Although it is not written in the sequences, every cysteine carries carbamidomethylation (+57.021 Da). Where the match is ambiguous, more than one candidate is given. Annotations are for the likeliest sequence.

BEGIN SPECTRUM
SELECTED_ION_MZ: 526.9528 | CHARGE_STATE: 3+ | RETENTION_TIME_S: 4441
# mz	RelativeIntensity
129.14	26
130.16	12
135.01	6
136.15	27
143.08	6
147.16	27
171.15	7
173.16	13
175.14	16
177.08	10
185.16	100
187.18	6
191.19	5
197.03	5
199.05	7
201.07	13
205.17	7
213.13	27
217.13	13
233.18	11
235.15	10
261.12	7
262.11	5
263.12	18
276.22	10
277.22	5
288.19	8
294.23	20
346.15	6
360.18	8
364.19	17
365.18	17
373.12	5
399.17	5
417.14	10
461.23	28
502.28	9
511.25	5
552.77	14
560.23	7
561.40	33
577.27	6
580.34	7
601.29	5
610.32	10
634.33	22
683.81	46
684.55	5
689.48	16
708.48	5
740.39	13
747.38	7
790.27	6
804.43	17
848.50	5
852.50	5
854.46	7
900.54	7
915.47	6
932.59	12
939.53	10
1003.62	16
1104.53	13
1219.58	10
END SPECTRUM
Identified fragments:
y1 147.16
y2 294.23
y3 365.18
y5 561.40
y6 689.48
y7 804.43
y8 932.59
y9 1003.62
y9(2+) 502.28
y10 1104.53
y10(2+) 552.77
y11 1219.58
y11(2+) 610.32
y12(2+) 683.81
y13(2+) 740.39
b2 213.13
b3 360.18
y1-H2O 129.14
y2-H2O 276.22
a2 185.16
Candidate: VLFDTAQDKPVAFK - 0.99
Mods: none
Monoisotopic mass: 1577.8453 Da
Matched intensity: 52%
Order taken from the database: P10-V11

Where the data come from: The sample is from Prymnesium parvum. Sample details: strain: 12B1; material: lyophilized cell pellet; extract: tryptic peptides (urea/SDS lysate). Digestion: trypsin. Spectra were acquired by HCD fragmentation; the instrument was Orbitrap Fusion. Expect fragment mass errors of up to 0.5 m/z.